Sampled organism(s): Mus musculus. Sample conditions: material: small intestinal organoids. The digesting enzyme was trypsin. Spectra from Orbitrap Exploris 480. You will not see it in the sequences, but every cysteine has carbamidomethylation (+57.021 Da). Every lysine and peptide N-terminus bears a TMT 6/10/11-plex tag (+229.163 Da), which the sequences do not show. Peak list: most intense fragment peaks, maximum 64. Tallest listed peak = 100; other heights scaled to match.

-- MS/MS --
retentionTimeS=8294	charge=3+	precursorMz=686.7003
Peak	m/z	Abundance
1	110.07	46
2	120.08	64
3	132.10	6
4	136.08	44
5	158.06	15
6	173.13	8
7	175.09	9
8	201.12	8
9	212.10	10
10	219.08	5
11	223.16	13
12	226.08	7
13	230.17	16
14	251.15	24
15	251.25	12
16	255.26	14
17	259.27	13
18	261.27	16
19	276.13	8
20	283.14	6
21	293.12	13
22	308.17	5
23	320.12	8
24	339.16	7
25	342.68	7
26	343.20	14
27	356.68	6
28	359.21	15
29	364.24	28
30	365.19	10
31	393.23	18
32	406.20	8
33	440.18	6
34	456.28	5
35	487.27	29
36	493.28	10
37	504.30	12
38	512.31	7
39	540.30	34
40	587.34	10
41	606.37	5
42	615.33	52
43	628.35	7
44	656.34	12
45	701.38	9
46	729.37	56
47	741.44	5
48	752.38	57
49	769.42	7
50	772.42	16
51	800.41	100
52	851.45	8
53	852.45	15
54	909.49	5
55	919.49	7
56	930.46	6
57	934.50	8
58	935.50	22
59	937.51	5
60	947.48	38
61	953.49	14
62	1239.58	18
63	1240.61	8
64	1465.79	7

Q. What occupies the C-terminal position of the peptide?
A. L/I, that is, leucine or isoleucine.

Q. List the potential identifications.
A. EQQNAFYEILHLPNL [confident, 99%]

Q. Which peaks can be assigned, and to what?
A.
- Imm-H, 110.07
- Imm-F, 120.08
- y1, 132.10
- Imm-Y, 136.08
- int. PN, 212.10
- int. LH-CO, 223.16
- whole tag, 230.17
- int. LH, 251.15
- y3, 343.20
- b1, 359.21
- int. ILH, 364.24
- int. YEI, 406.20
- int. FYE, 440.18
- y4, 456.28
- b2, 487.27
- int. EILH, 493.28
- a3, 587.34
- b3, 615.33
- a4, 701.38
- b4, 729.37
- a5, 772.42
- b5, 800.41
- a6, 919.49
- b6-NH3, 930.46
- b6, 947.48
- b8, 1239.58

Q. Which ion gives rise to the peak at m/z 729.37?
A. The peak at m/z 729.37 comes from b4, that is, the first 4 residues (EQQN), charge 1+.

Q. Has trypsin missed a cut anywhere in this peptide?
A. Missed sites: 0.

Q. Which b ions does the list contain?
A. b1, b2, b3, b4, b5, b6 and b8.

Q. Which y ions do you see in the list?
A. y1, y3 and y4.